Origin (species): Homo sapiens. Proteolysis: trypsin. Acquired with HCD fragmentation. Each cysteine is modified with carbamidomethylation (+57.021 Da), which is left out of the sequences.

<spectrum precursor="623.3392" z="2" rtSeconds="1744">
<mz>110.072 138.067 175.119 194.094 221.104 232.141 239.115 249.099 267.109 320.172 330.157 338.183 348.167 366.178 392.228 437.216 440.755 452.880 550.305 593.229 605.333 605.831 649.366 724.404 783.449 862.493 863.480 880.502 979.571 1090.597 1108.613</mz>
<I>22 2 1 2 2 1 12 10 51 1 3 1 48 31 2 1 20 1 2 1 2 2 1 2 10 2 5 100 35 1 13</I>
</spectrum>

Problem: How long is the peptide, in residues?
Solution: The peptide is 11 residues long.

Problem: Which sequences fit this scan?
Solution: HEVPPNQIVGR [very high]

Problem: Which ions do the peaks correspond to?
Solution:
  110.072 immonium H
  175.119 y1
  232.141 y2
  239.115 a2
  249.099 b2-H2O
  267.109 b2
  338.183 a3
  348.167 b3-H2O
  366.178 b3
  392.228 y7++
  437.216 PPNQ internal
  440.755 y8++
  649.366 PPNQIV internal
  783.449 y7
  863.480 y8-NH3
  880.502 y8
  979.571 y9
  1090.597 y10-H2O
  1108.613 y10